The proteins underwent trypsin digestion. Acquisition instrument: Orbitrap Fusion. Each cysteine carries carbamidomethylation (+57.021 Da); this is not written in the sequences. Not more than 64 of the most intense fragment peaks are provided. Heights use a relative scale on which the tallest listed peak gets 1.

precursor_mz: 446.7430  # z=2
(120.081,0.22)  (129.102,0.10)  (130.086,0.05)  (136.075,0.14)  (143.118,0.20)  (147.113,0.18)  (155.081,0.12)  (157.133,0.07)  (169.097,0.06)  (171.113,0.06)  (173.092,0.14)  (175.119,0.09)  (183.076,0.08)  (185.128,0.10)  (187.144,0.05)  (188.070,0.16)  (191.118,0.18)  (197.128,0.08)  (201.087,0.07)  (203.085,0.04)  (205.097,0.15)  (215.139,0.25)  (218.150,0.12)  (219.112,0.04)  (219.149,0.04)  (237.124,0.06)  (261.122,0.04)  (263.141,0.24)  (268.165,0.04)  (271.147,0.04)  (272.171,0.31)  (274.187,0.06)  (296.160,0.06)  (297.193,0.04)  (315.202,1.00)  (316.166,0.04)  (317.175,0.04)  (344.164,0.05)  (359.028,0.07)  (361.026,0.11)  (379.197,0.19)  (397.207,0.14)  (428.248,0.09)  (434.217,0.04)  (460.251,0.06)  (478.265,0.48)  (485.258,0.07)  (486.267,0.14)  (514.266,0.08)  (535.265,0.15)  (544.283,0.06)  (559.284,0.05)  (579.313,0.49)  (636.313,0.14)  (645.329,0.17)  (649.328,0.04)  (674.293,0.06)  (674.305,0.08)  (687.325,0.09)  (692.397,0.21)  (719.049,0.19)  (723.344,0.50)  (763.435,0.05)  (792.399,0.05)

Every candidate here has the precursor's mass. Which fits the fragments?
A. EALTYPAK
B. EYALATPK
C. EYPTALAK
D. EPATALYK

Best fit: A
Matched ions (b and y): 8 for A, 3 for B, 3 for C and 2 for D.

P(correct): 0.99
Explained peaks:
mz,ion
129.102,y1-18
130.086,y1-17
136.075,imm(Y)
147.113,y1
173.092,a2
183.076,b2-18
201.087,b2
218.150,y2
296.160,b3-18
297.193,y3-18
315.202,y3
397.207,b4-18
478.265,y4
579.313,y5
692.397,y6
763.435,y7